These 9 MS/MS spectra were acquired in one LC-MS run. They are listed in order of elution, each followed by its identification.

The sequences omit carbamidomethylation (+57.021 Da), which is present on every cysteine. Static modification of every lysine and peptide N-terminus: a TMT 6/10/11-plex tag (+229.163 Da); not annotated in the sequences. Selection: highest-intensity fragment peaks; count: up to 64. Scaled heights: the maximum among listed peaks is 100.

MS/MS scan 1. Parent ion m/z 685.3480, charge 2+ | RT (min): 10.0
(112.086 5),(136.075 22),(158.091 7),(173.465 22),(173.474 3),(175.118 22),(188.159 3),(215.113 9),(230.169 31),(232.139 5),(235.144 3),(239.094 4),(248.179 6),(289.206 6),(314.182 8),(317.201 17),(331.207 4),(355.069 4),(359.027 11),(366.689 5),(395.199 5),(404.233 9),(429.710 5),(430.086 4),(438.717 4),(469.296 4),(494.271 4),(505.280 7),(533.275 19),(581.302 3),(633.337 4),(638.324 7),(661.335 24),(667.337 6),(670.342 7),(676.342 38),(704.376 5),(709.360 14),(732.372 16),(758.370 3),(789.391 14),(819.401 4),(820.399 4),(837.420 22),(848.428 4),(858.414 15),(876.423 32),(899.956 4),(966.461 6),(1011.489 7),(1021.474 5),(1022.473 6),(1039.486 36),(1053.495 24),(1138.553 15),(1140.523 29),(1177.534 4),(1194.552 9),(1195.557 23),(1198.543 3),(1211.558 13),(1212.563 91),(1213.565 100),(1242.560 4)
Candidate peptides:
  SSEQAGSYVGR, 0.99
Matched intensity: 56%
Organism: Chaetomium thermophilum
Precursor neutral mass: 1368.681 Da
Assignments: prec-H2O++ = 676.342, b8 = 1039.486, b7 = 876.423, whole tag = 230.169, b4 = 661.335, y10 = 1053.495, Imm-Y = 136.075, y1 = 175.118, y8 = 837.420, b3 = 533.275, b1 = 317.201, b5 = 732.372, b9 = 1138.553, b7-H2O = 858.414, b6 = 789.391, y7 = 709.360, b2 = 404.233, y2-NH3 = 215.113, y3-NH3 = 314.182, a8 = 1011.489, a3 = 505.280, y6 = 638.324, y1-NH3 = 158.091, b8-H2O iso1 = 1022.473, y9 = 966.461, a1 = 289.206, y2 = 232.139, b8-H2O = 1021.474, Imm-R-NH3 = 112.086, a5 = 704.376, a4 = 633.337, y8-NH3 = 820.399, y3 = 331.207, y4 = 494.271, y8-H2O = 819.401, a7 = 848.428, y5 = 581.302

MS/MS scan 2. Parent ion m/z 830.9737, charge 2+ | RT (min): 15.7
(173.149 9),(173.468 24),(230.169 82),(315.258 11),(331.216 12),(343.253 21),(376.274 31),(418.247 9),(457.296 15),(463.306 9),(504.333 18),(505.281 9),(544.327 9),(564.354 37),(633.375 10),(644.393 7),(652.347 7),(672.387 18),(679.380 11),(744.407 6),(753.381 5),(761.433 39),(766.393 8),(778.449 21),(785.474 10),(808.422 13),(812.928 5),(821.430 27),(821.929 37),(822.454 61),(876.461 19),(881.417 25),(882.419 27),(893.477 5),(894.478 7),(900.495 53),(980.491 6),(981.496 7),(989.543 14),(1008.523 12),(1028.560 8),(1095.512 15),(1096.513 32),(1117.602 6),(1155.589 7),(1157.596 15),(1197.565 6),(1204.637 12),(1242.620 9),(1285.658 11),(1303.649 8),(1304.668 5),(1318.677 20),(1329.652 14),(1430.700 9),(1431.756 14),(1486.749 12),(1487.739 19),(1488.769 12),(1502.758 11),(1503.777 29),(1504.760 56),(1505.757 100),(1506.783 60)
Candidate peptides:
  LNSQLDQEQK, 0.90
Matched intensity: 40%
Organism: Chaetomium thermophilum
Precursor neutral mass: 1659.933 Da
Assignments: whole tag = 230.169, prec-NH3++ = 822.454, b6 = 900.495, y4 = 761.433, y1 = 376.274, b1 = 343.253, y9 = 1318.677, y5 = 876.461, b4 = 672.387, y2 = 504.333, b8 = 1157.596, b2 = 457.296, y6 = 989.543, y8 = 1204.637, a1 = 315.258, b9 = 1285.658, b5 = 785.474, y3 = 633.375, b3 = 544.327, b7 = 1028.560, a4 = 644.393, y7 = 1117.602, y4-NH3 = 744.407

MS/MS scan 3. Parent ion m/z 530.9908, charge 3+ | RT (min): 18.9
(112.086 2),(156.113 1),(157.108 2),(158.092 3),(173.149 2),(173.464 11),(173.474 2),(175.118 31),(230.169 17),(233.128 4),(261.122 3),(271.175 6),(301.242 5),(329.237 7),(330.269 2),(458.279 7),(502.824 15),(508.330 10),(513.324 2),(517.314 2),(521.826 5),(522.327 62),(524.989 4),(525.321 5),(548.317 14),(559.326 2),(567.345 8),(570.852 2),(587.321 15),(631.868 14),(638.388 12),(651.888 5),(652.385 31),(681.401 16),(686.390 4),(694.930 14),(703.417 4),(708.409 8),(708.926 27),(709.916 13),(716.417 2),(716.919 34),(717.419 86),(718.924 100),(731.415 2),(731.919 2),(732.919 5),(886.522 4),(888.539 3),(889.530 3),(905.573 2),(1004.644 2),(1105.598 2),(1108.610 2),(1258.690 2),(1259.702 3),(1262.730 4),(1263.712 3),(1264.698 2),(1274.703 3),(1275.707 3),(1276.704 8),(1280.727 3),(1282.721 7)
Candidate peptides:
  LDDLKPYIR, 0.99
Matched intensity: 34%
Organism: Chaetomium thermophilum
Precursor neutral mass: 1589.951 Da
Assignments: b5++ = 522.327, y1 = 175.118, b7++ = 652.385, b8++ = 708.926, whole tag = 230.169, y4 = 548.317, y7++ = 567.345, b2 = 458.279, y2-NH3 = 271.175, prec-H2O+++ iso1 = 525.321, prec-H2O+++ = 524.989, b4 = 686.390, y5-NH3 = 888.539, y1-NH3 = 158.092, b6++ = 570.852, Imm-R-NH3 = 112.086, b5-H2O++ = 513.324, y5 = 905.573, y1-H2O = 157.108

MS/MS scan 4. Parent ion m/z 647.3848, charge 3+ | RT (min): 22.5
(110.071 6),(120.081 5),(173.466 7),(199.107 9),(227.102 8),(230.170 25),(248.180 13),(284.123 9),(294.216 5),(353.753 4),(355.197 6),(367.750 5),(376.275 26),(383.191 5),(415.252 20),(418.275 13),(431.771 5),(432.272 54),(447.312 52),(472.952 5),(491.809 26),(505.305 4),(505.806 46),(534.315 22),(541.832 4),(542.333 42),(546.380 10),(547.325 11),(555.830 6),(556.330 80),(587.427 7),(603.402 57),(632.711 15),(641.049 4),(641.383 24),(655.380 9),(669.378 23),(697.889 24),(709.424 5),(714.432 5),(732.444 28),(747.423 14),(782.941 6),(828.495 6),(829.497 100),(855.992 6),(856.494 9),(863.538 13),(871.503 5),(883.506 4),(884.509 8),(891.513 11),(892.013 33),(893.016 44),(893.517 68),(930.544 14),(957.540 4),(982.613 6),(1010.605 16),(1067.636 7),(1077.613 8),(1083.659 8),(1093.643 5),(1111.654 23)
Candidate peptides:
  KFEFTPEGVAK, 0.99
Matched intensity: 65%
Organism: Chaetomium thermophilum
Precursor neutral mass: 1939.133 Da
Assignments: y6 = 829.497, b5++ = 556.330, y4 = 603.402, b3++ = 432.272, y2 = 447.312, b4++ = 505.806, y5 = 732.444, y1 = 376.275, whole tag = 230.170, prec-H2O+++ = 641.383, b8++ = 697.889, b5 = 1111.654, b7++ = 669.378, y6++ = 415.252, b4 = 1010.605, y7 = 930.544, b9++ = 747.423, b3 = 863.538, b5-H2O++ = 547.325, y3 = 546.380, internal TP = 199.107, internal PEG = 284.123, a5 = 1083.659, internal PE = 227.102, y8 = 1077.613, b1 = 587.427, a4 = 982.613, b10++ = 782.941, Imm-F = 120.081, b2++ = 367.750, b1++ = 294.216, y5-H2O = 714.432, b5-H2O = 1093.643, internal PEGV = 383.191

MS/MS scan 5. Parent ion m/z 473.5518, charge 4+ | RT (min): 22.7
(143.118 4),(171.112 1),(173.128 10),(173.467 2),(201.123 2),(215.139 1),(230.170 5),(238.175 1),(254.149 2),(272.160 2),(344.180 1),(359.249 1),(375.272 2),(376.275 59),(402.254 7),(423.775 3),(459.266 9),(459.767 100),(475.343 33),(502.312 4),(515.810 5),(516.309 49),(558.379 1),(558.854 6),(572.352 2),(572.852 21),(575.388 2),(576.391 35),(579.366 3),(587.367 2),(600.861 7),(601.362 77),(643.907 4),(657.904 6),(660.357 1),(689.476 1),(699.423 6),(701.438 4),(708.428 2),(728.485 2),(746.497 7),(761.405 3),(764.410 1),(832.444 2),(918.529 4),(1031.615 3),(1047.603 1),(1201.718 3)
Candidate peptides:
  KTDDIIGITVK with an M+1 precursor, 0.99
Matched intensity: 88%
Organism: Chaetomium thermophilum
Precursor neutral mass: 1890.178 Da (M+1 peak)
Assignments: b4++ = 459.767, b7++ = 601.362, y1 = 376.275, b5++ = 516.309, y3 = 576.391, y2 = 475.343, b6++ = 572.852, internal TV-CO = 173.128, b3++ = 402.254, y5 = 746.497, b8++ = 657.904, b9-H2O++ = 699.423, whole tag = 230.170, b4 = 918.529, internal IG-CO = 143.118, b5 = 1031.615, b7 = 1201.718, internal TV = 201.123, y5-H2O = 728.485, internal GIT = 272.160, internal GIT-H2O = 254.149, b9++ = 708.428, y2++ = 238.175, y4 = 689.476, internal IG = 171.112, internal IT = 215.139, y1-NH3 = 359.249, y3-H2O = 558.379

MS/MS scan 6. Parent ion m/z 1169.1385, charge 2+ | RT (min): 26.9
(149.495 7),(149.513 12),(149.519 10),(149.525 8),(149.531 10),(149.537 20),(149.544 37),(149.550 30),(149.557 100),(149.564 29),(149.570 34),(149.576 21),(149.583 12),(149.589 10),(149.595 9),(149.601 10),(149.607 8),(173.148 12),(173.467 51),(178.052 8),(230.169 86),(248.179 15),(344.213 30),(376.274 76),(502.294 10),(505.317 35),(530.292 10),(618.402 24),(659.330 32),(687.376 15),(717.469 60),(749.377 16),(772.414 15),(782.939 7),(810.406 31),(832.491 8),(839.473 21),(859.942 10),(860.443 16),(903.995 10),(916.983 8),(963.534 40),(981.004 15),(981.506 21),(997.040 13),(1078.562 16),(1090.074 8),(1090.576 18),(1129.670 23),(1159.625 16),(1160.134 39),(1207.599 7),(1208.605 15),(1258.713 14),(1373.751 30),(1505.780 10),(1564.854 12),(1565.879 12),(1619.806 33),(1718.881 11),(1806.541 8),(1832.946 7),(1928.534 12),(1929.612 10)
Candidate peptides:
  NWELKEDMDVIEK with an M+1 precursor, 0.99
Matched intensity: 59%
Organism: Chaetomium thermophilum
Precursor neutral mass: 2336.262 Da (M+1 peak)
Assignments: whole tag = 230.169, y1 = 376.274, y4 = 717.469, y6 = 963.534, prec-NH3++ = 1160.134, y2 = 505.317, b9 = 1619.806, b3 = 659.330, b9++ = 810.406, b7 = 1373.751, b1 = 344.213, y3 = 618.402, b5 = 1129.670, b12++ iso1 = 981.506, y10++ = 839.473, prec-H2O++ = 1159.625, y7 = 1078.562, b10++ iso1 = 860.443, b7++ = 687.376, b12++ = 981.004, b4 = 772.414, y8 iso1 = 1208.605, b6 = 1258.713, y12++ = 997.040, y9 = 1564.854, b10 = 1718.881, a2 = 502.294, y11++ = 903.995, b10++ = 859.942, b2 = 530.292, y5 = 832.491, y9++ = 782.939, y8 = 1207.599

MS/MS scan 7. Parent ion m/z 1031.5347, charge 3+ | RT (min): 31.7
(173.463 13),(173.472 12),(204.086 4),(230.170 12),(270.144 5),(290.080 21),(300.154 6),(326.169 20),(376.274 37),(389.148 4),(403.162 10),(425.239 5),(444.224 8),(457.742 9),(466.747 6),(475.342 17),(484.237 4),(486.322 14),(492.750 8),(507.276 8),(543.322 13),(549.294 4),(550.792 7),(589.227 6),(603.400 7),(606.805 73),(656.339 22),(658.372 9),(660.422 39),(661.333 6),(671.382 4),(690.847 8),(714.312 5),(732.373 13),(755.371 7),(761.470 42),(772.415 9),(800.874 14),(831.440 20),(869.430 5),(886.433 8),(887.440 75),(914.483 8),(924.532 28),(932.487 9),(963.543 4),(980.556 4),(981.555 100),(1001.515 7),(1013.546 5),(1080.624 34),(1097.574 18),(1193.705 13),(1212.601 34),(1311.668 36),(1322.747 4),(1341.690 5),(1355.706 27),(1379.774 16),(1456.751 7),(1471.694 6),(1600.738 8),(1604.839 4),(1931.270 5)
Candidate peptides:
  DASSAAVTVSELQFTPASVMQAQPSALR with an M+1 precursor, 0.90
Matched intensity: 14%
Organism: Chaetomium thermophilum
Precursor neutral mass: 3091.582 Da (M+1 peak)
Assignments: y13 = 1355.706, b7 = 831.440, b6 = 732.373, y5 = 543.322, whole tag = 230.170, b8 = 932.487, y9-NH3++ = 492.750, b8-H2O = 914.483, y10++ = 550.792, y9 = 1001.515, y14 = 1456.751, b5 = 661.333, b9-H2O = 1013.546, y6 = 671.382

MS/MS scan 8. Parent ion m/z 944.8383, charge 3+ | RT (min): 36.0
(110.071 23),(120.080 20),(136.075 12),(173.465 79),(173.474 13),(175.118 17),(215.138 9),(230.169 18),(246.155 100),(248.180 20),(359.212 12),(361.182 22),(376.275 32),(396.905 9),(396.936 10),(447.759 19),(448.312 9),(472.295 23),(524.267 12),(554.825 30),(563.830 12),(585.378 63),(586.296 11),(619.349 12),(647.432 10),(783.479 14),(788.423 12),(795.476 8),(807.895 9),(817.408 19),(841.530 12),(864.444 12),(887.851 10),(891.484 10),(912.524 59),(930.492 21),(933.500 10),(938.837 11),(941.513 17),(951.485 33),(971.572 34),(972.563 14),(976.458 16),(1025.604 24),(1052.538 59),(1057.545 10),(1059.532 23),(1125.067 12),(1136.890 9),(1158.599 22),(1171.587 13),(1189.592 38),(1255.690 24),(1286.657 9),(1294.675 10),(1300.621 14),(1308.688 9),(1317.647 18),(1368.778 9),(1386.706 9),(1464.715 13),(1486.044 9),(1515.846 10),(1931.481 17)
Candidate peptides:
  ELLPTEITELFQHTYSLVQN(deam)AR, 0.99
Matched intensity: 55%
Organism: Chaetomium thermophilum
Precursor neutral mass: 2831.493 Da
Assignments: y2 = 246.155, b3 = 585.378, b6 = 912.524, y9 = 1052.538, y10 = 1189.592, y8 = 951.485, b7 = 1025.604, b9 = 1255.690, b2 = 472.295, Imm-H = 110.071, y3 = 361.182, Imm-F = 120.080, whole tag = 230.169, y11 = 1317.647, b14++ = 941.513, y1 = 175.118, y11-NH3 = 1300.621, b5 = 783.479, y10-H2O = 1171.587, y12 = 1464.715, b1 = 359.212, y7 = 788.423, Imm-Y = 136.075, y10-H2O++ = 586.296, prec-H2O+++ = 938.837, b11 = 1515.846, b16-H2O++ = 1057.545, b10 = 1368.778, internal IT = 215.138

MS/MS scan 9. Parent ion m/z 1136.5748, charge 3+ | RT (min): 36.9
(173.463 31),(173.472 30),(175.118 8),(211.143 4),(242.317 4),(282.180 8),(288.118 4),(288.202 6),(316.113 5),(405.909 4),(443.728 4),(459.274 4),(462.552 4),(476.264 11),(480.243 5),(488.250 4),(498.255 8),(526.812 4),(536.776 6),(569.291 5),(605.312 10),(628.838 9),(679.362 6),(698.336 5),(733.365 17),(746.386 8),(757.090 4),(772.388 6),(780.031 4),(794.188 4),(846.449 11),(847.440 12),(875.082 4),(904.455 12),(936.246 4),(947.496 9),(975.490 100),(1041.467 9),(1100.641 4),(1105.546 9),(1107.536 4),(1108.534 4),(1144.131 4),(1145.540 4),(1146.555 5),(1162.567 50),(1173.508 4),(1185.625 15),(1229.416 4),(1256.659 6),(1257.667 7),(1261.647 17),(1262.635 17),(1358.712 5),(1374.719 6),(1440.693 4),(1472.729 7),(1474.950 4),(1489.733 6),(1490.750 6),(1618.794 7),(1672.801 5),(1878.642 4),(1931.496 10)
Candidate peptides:
  TQSAETGAPLATDAEVEDLVGQM(ox)IQEGMLR with an M+2 precursor, 0.85
Matched intensity: 45%
Organism: Chaetomium thermophilum
Precursor neutral mass: 3406.703 Da (M+2 peak)
Assignments: b8 = 975.490, y6 = 733.365, b10 = 1185.625, b7 = 904.455, b6 = 847.440, y4 = 476.264, y7 = 846.449, y5 = 605.312, a8 = 947.496, b5 = 746.386, internal PLATD = 498.255, y1 = 175.118, internal APL = 282.180, b13 = 1472.729, b11 iso1 = 1257.667, b11 = 1256.659, y2 = 288.202, internal PLATDA = 569.291, b15 = 1672.801, internal DAE = 316.113, b2 = 459.274, internal SAE = 288.118

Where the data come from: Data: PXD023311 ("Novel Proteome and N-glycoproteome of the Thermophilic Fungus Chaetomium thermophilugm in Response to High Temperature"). organism=Thermochaetoides thermophila. Mycelium ground in liquid nitrogen, phenol extraction, trypsin digestion, TMT-10plex labelling, high-pH reversed-phase fractionation; HILIC glycopeptide enrichment with PNGase F deglycosylation; nanoLC-MS/MS data-dependent acquisition on Orbitrap. Sample conditions: strain: CGMCC 3.17990; material: mycelium; medium: CCM medium; time: 3 days growth; temperature: 30, 50 and 55 °C mixed in one TMT set; fraction: 11. Protein digestion was performed with trypsin. Spectra were recorded on Q Exactive Plus using HCD fragmentation.